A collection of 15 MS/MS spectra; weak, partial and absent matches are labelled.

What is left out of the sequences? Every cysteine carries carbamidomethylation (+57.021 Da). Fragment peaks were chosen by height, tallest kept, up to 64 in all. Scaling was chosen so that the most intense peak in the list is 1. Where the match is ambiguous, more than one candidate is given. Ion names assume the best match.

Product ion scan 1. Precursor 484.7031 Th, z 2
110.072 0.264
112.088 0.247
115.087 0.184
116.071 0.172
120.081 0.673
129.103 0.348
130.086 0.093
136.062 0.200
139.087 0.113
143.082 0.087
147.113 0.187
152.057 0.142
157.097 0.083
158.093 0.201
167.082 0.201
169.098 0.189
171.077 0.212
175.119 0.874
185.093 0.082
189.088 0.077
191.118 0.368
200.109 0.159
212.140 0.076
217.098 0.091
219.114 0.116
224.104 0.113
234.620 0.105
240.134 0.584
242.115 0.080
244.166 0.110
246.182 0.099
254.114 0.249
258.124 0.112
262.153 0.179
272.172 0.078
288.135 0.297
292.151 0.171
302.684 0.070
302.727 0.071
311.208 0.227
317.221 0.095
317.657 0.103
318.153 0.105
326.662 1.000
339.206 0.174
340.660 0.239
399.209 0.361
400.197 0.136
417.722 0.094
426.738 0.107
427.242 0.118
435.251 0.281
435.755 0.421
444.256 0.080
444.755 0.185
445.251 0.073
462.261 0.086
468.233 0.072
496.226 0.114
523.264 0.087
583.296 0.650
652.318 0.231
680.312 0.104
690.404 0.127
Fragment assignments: 110.072 is immonium H, 112.088 is immonium R-NH3, 120.081 is immonium F, 157.097 is int. PS-CO, 158.093 is y1-NH3, 167.082 is int. PS-H2O, 175.119 is y1, 185.093 is int. PS, 191.118 is a2, 219.114 is b2, 234.620 is y4-H2O^2+, 262.153 is y2, 288.135 is b3-H3PO4, 292.151 is y5^2+, 326.662 is y6-H3PO4^2+, 399.209 is y3, 400.197 is y7-H3PO4^2+, 468.233 is y4-H2O, 583.296 is y5, 652.318 is y6-H3PO4
Ranked matches:
#1 AFS(+79.97)PSHSR (0.99)
Mods: phosphorylation on S3 | Cleavages seen: 5 of 7

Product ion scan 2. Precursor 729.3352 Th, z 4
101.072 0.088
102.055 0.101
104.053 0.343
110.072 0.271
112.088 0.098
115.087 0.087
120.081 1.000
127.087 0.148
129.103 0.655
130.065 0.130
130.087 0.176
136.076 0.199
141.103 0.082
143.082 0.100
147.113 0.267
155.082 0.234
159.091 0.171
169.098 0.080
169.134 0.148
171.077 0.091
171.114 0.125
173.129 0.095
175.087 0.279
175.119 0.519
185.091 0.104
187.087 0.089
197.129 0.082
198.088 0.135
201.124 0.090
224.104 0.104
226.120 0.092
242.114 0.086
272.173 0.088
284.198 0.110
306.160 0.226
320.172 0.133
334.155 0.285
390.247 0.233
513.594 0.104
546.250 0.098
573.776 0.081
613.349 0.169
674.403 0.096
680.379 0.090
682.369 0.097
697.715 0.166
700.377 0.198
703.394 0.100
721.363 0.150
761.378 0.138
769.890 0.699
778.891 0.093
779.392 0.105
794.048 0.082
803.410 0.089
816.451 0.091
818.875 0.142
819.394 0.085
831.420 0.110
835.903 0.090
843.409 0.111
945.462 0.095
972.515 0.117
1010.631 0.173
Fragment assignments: none made
Ranked matches: no peptide assigned

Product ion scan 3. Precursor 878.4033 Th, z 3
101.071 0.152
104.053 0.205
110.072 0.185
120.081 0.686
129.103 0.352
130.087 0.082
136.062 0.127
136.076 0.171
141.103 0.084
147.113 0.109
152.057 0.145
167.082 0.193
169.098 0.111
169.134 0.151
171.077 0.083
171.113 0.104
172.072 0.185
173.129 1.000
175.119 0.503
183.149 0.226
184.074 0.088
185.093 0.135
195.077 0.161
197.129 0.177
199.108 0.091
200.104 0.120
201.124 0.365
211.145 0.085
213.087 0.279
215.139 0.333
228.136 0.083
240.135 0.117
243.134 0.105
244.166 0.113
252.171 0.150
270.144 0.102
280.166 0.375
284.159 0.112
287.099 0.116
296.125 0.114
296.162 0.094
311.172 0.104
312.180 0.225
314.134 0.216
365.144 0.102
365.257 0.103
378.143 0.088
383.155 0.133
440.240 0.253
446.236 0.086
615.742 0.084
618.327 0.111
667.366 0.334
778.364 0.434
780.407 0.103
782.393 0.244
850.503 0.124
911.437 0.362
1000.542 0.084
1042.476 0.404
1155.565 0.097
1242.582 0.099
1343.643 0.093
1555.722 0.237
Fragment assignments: 101.071 is immonium Q, 104.053 is immonium M, 110.072 is immonium H, 172.072 is int. NG, 173.129 is a2, 175.119 is y1, 183.149 is int. PI-CO, 185.093 is int. PD-CO, 197.129 is int. TL-H2O, 201.124 is b2, 211.145 is int. PI, 213.087 is int. PD, 215.139 is int. TL, 228.136 is int. LN, 287.099 is int. NGD, 296.125 is int. PDT-H2O, 312.180 is y2, 314.134 is int. PDT, 378.143 is int. LS(+79.97)P, 440.240 is y3, 667.366 is y5, 778.364 is y13^2+, 782.393 is y6, 911.437 is y7, 1042.476 is y8, 1155.565 is y9, 1242.582 is y10, 1343.643 is y11, 1555.722 is y13
Ranked matches:
#1 SLNGDTLS(+79.97)PIPDTSLMEDNIQHR (0.85)
#2 SLNGDT(+79.97)LSPIPDTSLMEDNIQHR (0.15)
Same sequence; the site is what is uncertain.
Mods: phosphorylation on S8 | Cleavages seen: 12 of 22

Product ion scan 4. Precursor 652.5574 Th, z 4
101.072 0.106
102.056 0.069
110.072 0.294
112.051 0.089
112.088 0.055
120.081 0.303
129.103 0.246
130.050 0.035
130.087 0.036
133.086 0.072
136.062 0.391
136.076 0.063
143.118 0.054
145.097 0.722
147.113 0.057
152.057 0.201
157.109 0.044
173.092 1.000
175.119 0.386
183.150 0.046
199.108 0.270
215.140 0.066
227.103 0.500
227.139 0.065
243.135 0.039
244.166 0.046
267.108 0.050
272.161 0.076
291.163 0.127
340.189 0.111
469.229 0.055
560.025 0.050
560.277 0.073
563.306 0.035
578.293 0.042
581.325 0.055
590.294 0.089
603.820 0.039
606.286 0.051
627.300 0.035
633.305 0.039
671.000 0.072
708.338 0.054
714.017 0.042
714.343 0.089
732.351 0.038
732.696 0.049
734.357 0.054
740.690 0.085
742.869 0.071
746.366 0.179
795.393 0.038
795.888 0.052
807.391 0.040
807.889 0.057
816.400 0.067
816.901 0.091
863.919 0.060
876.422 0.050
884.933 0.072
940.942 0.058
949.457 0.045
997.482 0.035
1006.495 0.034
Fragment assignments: none made
Ranked matches: unassigned

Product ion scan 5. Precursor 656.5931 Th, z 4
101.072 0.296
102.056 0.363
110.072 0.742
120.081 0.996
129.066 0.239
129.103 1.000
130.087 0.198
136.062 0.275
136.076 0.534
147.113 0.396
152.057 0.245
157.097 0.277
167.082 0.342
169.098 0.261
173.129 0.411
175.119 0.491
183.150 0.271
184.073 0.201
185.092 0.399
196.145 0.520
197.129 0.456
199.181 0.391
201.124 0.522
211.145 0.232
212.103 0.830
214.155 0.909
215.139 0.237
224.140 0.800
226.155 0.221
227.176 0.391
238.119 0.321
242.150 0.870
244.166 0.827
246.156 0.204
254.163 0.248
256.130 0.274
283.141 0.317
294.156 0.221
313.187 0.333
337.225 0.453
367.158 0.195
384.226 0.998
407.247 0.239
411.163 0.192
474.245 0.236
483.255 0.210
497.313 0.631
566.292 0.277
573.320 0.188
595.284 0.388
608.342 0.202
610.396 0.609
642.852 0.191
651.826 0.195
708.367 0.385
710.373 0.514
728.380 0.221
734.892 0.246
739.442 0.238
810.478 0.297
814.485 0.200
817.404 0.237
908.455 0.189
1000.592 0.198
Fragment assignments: none made
Ranked matches: unassigned

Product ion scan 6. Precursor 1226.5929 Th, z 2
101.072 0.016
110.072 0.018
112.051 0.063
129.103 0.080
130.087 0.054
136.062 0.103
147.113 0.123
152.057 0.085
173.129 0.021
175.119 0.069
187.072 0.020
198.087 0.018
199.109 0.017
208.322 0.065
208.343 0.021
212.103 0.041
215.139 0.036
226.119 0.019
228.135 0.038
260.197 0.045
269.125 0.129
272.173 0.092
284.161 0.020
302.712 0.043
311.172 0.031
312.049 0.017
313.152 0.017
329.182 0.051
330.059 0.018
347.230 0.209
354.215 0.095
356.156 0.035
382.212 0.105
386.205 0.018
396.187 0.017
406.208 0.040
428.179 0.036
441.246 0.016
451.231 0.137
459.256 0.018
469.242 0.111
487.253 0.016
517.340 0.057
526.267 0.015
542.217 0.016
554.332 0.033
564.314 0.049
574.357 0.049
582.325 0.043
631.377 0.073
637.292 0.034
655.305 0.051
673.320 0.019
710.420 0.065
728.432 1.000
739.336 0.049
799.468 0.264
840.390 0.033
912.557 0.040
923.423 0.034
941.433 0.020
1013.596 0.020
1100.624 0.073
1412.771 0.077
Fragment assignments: none made
Ranked matches: none found

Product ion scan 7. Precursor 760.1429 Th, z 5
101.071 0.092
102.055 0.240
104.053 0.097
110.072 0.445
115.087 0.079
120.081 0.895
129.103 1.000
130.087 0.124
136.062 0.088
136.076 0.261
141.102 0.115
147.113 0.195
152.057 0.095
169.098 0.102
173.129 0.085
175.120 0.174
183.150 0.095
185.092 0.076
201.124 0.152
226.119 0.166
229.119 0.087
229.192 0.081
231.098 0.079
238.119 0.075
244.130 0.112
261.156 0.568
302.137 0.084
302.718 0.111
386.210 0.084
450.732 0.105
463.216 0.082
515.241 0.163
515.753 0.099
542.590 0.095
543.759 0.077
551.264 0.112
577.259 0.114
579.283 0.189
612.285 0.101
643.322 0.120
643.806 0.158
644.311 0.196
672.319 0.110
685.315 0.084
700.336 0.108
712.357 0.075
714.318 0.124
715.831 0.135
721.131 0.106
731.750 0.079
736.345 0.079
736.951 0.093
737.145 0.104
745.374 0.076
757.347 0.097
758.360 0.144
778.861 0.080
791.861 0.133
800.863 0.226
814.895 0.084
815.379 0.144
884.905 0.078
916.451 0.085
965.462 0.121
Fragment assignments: none made
Ranked matches: no confident match

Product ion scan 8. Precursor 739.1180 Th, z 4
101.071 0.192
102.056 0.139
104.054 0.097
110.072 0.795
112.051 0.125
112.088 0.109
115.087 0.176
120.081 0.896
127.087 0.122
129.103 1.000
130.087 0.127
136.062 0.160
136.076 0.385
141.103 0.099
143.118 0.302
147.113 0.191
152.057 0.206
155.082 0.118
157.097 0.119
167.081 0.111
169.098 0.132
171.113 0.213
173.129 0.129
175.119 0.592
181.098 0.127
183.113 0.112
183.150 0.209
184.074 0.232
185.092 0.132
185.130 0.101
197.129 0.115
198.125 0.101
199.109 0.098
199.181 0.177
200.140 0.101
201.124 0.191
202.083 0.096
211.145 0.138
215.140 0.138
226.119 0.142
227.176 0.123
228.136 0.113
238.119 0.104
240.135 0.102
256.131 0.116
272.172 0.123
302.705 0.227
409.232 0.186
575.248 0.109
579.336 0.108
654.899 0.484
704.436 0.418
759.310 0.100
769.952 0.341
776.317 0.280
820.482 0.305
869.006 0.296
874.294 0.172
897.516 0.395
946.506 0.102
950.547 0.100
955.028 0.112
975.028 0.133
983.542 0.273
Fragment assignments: none made
Ranked matches: no peptide assigned

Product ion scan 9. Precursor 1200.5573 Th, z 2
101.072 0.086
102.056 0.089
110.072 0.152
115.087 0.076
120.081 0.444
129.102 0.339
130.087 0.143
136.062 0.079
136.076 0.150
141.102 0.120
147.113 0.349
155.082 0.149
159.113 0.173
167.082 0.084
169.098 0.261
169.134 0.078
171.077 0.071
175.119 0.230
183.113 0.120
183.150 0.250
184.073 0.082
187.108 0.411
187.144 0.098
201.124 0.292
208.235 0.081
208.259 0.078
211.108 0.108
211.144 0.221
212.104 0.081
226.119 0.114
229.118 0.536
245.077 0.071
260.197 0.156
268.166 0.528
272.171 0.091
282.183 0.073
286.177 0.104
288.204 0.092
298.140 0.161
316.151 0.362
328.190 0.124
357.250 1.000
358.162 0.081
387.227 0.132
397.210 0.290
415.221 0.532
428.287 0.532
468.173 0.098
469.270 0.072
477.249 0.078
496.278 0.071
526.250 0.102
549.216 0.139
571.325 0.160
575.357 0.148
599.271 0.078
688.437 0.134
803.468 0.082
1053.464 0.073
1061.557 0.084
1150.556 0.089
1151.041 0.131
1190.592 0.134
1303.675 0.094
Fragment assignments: 102.056 is immonium E, 120.081 is immonium F, 129.102 is y1-H2O, 130.087 is y1-NH3, 147.113 is y1, 159.113 is a2, 169.098 is b2-H2O, 183.150 is int. PL-CO, 187.108 is b2, 201.124 is int. VE-CO, 211.108 is int. VE-H2O, 211.144 is int. PL, 229.118 is int. VE, 245.077 is int. ED, 260.197 is y2, 268.166 is b3-H2O, 282.183 is int. APL, 286.177 is b3, 298.140 is int. SVE-H2O, 316.151 is int. SVE, 328.190 is int. VEV, 357.250 is y3, 358.162 is int. EVE, 387.227 is a4, 397.210 is b4-H2O, 415.221 is b4, 428.287 is y4, 496.278 is b5-H2O, 575.357 is y5, 688.437 is y6, 803.468 is y7, 1061.557 is y9, 1151.041 is y20^2+, 1190.592 is y10, 1303.675 is y11
Ranked matches:
#1 VSVEVES(+79.97)TGEIEEEDLFAPLK (0.65)
#2 VSVEVEST(+79.97)GEIEEEDLFAPLK (0.30)
Same sequence; the site is what is uncertain.

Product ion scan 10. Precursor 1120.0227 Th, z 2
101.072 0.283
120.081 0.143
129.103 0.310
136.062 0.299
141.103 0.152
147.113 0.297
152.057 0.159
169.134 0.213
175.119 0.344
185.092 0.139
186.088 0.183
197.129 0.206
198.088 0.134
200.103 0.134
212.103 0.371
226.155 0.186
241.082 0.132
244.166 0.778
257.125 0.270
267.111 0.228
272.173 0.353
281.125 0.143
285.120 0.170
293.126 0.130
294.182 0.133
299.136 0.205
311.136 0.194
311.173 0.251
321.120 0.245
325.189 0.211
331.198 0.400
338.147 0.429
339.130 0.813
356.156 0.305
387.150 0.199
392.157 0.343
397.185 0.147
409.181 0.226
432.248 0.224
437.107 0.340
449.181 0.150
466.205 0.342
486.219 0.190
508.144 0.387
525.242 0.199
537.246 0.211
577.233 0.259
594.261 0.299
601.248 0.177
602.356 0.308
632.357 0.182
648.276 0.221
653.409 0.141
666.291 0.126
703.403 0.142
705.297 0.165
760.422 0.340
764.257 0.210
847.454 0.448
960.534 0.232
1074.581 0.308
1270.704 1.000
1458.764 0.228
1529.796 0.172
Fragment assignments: 101.072 is a1, 129.103 is y1-H2O, 147.113 is y1, 198.088 is b2-H3PO4, 200.103 is int. AAG, 226.155 is y2-H2O, 244.166 is y2, 257.125 is int. AGQ, 285.120 is b3-H3PO4, 311.173 is int. PVN, 331.198 is y3, 356.156 is b4-H3PO4, 432.248 is y4, 437.107 is b4-NH3, 508.144 is b5-NH3, 602.356 is y6, 703.403 is y7, 760.422 is y8, 764.257 is b8-NH3, 847.454 is y9, 960.534 is y10, 1074.581 is y11, 1270.704 is y13, 1458.764 is y15, 1529.796 is y16
Ranked matches:
#1 QS(+79.97)SAAGQAGMPVNLSGTGLTSPK (0.60)
#2 QSS(+79.97)AAGQAGMPVNLSGTGLTSPK (0.35)
Same sequence; the site is what is uncertain.

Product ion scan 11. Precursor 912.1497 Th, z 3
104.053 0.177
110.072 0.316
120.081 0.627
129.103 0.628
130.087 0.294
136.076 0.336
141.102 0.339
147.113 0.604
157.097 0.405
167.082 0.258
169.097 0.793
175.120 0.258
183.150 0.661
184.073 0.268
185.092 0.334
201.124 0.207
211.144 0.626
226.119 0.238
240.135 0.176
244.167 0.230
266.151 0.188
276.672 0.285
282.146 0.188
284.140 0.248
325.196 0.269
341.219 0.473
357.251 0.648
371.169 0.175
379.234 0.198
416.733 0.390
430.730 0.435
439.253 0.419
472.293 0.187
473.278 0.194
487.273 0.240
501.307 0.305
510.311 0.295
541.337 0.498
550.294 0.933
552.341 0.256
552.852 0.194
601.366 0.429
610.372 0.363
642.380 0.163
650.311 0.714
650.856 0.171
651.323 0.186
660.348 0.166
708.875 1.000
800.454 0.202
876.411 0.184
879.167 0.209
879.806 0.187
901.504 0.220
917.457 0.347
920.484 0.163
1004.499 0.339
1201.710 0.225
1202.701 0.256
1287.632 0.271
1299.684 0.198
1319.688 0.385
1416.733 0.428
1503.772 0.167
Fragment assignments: 129.103 is y1-H2O, 130.087 is y1-NH3, 136.076 is immonium Y, 147.113 is y1, 157.097 is int. SP-CO, 167.082 is int. SP-H2O, 183.150 is int. IP-CO, 185.092 is int. SP, 201.124 is int. SI, 211.144 is int. IP, 276.672 is b5-H3PO4^2+, 282.146 is int. SPP, 325.196 is b6-H3PO4^2+, 357.251 is y3, 430.730 is b7^2+, 439.253 is b4-H3PO4, 487.273 is b8^2+, 510.311 is b10-H3PO4^2+, 541.337 is y5, 550.294 is b10-H2O^2+, 552.341 is b5-H3PO4, 610.372 is b12-H3PO4^2+, 642.380 is y6, 650.311 is b5, 651.323 is b5 13C, 660.348 is y13^2+, 708.875 is y14^2+, 800.454 is y8, 879.167 is precursor-H3PO4^3+, 901.504 is y9, 1319.688 is y13, 1416.733 is y14, 1503.772 is y15
Ranked matches:
#1 RRGS(+79.97)IPLLGSISPPSAYTSATPSPIK as its M+1 isotope (0.99)
Mods: phosphorylation on S4 | Cleavages seen: 12 of 25

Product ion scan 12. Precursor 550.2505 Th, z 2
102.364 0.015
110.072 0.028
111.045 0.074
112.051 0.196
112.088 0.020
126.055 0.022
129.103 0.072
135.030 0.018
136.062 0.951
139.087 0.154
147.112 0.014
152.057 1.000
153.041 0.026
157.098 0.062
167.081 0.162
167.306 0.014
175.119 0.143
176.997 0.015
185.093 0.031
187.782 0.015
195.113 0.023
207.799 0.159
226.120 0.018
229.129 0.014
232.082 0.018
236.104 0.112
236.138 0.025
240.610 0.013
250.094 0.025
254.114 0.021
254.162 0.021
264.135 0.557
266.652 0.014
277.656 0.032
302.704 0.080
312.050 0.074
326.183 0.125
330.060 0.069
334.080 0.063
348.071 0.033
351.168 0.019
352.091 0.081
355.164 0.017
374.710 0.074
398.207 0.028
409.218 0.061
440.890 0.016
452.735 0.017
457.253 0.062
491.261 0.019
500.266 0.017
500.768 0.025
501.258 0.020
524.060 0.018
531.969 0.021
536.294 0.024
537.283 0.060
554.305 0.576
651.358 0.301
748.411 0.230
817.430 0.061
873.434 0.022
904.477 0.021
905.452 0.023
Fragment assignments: 112.088 is immonium R-NH3, 157.098 is a2, 167.081 is b2-H2O, 175.119 is y1, 185.093 is b2, 229.129 is y5^2+, 254.114 is b3-H3PO4, 277.656 is y6^2+, 326.183 is y7^2+, 334.080 is b3-H2O, 351.168 is b4-H3PO4, 352.091 is b3, 374.710 is y8^2+, 409.218 is y9-H3PO4^2+, 452.735 is y10-H3PO4^2+, 457.253 is y5, 501.258 is precursor-H3PO4^2+, 537.283 is y6-NH3, 554.305 is y6, 651.358 is y7, 748.411 is y8, 817.430 is y9-H3PO4
Ranked matches:
#1 PSS(+79.97)PPPPGGAR (0.98)
Mods: phosphorylation on S3 | Cleavages seen: 6 of 10

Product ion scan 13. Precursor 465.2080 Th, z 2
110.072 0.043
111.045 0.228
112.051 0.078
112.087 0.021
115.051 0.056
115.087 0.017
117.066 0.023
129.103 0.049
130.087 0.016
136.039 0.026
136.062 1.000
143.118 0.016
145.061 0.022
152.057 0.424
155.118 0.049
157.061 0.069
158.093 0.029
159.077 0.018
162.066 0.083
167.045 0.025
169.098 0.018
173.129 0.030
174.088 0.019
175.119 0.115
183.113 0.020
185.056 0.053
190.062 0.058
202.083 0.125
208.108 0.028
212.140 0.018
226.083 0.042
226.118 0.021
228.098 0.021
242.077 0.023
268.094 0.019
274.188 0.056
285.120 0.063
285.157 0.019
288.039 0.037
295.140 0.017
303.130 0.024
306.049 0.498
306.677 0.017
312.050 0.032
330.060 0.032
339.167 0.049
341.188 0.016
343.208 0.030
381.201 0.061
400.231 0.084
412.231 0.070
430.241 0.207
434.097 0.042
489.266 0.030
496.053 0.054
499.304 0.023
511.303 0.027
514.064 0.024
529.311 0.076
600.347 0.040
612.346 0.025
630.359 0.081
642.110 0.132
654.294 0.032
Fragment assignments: 112.087 is immonium R-NH3, 158.093 is y1-NH3, 174.088 is a2, 175.119 is y1, 185.056 is b2-NH3, 202.083 is b2, 274.188 is y2, 285.120 is b3-H2O, 303.130 is b3, 343.208 is y3-H3PO4, 430.241 is y4-H3PO4, 529.311 is y5-H3PO4, 630.359 is y6-H3PO4
Ranked matches:
#1 SNTVSS(+79.97)VR (0.70)
#2 SNTVS(+79.97)SVR (0.30)
Same sequence; the site is what is uncertain.

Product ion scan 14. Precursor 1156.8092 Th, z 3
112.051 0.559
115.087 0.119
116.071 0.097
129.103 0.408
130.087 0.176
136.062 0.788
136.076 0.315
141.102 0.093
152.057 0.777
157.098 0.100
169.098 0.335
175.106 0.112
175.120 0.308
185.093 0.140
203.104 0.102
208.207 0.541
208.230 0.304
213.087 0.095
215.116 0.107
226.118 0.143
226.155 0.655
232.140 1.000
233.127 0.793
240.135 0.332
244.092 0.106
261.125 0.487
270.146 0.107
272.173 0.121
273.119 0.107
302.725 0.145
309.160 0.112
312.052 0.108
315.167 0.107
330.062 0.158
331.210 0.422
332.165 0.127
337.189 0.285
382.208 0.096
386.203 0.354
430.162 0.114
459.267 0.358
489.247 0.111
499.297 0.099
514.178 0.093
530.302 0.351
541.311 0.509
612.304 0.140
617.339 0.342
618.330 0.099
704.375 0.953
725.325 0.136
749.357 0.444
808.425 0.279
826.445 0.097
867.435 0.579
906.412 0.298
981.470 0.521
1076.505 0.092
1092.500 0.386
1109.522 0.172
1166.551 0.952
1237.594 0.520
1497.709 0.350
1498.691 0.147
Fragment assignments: none made
Ranked matches: no confident match

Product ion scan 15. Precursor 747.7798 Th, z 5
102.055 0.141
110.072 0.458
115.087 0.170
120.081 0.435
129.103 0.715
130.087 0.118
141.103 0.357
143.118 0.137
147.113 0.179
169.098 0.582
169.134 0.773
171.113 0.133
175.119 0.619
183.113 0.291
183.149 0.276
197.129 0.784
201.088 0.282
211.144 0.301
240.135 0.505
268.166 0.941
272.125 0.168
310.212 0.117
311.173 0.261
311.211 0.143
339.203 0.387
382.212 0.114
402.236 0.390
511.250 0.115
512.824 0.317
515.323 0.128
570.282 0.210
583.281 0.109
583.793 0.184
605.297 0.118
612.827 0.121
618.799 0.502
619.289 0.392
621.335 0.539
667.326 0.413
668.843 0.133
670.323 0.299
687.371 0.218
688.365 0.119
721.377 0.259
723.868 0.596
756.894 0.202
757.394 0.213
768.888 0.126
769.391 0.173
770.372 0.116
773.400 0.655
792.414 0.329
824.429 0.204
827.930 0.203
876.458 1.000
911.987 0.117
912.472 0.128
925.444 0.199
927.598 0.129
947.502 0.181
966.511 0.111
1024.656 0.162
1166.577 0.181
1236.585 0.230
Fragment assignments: none made
Ranked matches: none found

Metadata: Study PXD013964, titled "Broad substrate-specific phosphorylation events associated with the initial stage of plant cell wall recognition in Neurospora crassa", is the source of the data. Species sampled: Neurospora crassa. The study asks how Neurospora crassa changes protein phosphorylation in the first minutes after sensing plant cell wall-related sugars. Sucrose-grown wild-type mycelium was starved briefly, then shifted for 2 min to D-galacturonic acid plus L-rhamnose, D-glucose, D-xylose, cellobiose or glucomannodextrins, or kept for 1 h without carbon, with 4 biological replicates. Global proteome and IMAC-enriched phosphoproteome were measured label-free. The mass spectrometer was Q Exactive.